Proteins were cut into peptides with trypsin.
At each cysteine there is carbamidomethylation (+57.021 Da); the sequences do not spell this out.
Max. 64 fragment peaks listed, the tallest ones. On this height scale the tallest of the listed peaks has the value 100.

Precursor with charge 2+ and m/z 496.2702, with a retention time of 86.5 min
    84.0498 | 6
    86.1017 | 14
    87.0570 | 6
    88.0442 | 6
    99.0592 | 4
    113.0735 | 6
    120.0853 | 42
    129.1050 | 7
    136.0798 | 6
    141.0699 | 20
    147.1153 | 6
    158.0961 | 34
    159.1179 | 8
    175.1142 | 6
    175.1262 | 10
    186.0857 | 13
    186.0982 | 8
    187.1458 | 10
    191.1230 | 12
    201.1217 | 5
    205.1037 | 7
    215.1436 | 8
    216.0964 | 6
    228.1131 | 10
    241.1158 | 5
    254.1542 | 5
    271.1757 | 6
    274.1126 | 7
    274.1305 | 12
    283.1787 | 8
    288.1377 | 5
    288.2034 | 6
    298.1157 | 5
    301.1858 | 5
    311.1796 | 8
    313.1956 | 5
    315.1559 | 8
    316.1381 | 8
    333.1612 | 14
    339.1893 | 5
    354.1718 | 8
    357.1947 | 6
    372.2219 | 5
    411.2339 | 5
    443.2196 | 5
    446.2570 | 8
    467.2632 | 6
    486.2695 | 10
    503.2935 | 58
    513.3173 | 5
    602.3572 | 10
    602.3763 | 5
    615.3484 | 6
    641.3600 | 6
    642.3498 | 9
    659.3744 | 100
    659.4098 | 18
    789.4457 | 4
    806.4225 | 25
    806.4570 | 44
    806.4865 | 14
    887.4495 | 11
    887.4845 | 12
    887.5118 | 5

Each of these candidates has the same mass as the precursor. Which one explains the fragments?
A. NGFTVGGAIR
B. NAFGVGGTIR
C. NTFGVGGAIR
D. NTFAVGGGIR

NAFGVGGTIR, choice B. How many b and y ions match? 1 for A, 7 for B, 2 for C and 2 for D.

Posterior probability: 0.99
Peak annotations: y2 288.2034, y5 503.2935, y6 602.3572, y7 659.3744, y8 806.4570, b2 186.0857, b3 333.1612, y2-NH3 271.1757, y3-NH3 372.2219, y5-NH3 486.2695, y7-NH3 642.3498, a1 87.0570, GGT internal 216.0964